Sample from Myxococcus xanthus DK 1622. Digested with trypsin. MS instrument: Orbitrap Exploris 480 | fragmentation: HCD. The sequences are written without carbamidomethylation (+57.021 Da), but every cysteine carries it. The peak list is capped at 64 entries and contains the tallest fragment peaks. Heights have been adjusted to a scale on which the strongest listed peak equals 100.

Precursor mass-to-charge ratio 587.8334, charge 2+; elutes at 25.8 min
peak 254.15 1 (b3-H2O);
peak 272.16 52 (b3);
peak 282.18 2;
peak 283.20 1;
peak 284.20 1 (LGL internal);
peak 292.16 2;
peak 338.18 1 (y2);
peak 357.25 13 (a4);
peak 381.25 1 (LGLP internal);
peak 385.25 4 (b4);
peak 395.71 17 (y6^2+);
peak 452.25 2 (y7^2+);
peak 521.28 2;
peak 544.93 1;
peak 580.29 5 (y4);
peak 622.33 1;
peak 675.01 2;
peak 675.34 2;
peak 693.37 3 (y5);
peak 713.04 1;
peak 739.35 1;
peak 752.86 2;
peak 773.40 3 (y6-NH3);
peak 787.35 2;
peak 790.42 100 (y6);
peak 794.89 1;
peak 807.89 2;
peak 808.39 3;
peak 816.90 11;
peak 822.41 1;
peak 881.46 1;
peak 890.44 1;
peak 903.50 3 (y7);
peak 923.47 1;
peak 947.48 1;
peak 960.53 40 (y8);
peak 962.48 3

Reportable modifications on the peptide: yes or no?
No, none to report.

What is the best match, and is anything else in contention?
TLGLPINQYR
Confidence in the match: 0.99

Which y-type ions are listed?
y2, y4, y5, y6, y7 and y8.

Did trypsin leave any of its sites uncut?
Missed cleavages: none.

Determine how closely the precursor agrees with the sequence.
Calculated m/z 587.8326 implies an error of +1.4 ppm.

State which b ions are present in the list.
b3 and b4.